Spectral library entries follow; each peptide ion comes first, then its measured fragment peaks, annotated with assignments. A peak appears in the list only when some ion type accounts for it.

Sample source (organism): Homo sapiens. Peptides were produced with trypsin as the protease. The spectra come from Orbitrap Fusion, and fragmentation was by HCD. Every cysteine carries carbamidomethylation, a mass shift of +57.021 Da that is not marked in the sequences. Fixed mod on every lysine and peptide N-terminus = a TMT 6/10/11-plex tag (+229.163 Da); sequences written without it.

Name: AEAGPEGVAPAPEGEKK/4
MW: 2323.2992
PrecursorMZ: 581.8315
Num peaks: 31
141.102 6 internal AP-CO
169.097 8 internal AP
199.108 2 internal PE-CO
227.103 6 internal PE
230.170 6 whole tag
240.134 2 internal APA
284.124 6 internal GPE
367.270 2 y2^2
376.275 3 y1
382.569 16 y6^3
406.248 2 y7^3
430.250 3 b2
438.599 3 y8^3
460.302 13 y4^2
501.286 6 b3
524.825 6 y5^2
540.298 4 b4-H2O
558.309 31 b4
573.350 70 y6^2
608.869 15 y7^2
657.395 100 y8^2
692.914 19 y9^2
756.408 2 a6
770.961 3 y11^2
784.404 12 b6
841.426 64 b7
912.501 4 a8
919.597 2 y4
940.494 13 b8
1011.531 12 b9
1145.692 3 y6
Posterior probability: 0.99

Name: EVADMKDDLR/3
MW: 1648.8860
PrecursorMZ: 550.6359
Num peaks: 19
102.055 3 imm(E)
104.053 4 imm(M)
158.092 3 y1-NH3
175.119 12 y1
230.170 19 whole tag
271.176 3 y2-NH3
288.203 76 y2
359.213 5 b1
403.229 6 y3
430.283 2 a2
458.281 4 b2
503.782 12 y6^2
529.320 3 b3
566.826 3 b6^2
624.340 14 b7^2
644.346 18 b4
681.853 100 b8^2
719.359 8 internal DMKD
738.394 5 b9^2
Posterior probability: 0.99

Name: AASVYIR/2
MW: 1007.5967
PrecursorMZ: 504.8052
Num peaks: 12
112.087 8 imm(R-NH3)
136.076 20 imm(Y)
158.092 12 y1-NH3
175.119 65 y1
230.170 100 whole tag
271.176 10 y2-NH3
301.207 12 b1
459.280 14 b3
530.351 8 a4
558.345 46 b4
708.407 12 y6
721.409 52 b5
Posterior probability: 0.98

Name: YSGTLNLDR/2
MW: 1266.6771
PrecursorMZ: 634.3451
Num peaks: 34
112.087 6 imm(R-NH3)
157.108 2 y1-H2O
158.092 10 y1-NH3
175.119 100 y1
228.134 5 internal LN
230.170 50 whole tag
273.119 13 y2-NH3
290.146 3 y2
365.238 12 a1
386.204 6 y3-NH3
393.233 21 b1
403.229 4 y3
480.265 10 b2
500.245 6 y4-NH3
517.273 4 y4
537.285 5 b3
610.337 6 a4
620.322 5 b4-H2O
625.340 18 prec-H2O^2
630.359 5 y5
638.335 37 b4
723.422 6 a5
731.403 3 y6
733.409 4 b5-H2O
751.419 26 b5
788.425 12 y7
837.469 3 a6
847.447 2 b6-H2O
865.462 44 b6
875.459 38 y8
950.546 3 a7
978.544 12 b7
1076.550 6 b8-NH3
1093.572 59 b8
Posterior probability: 0.99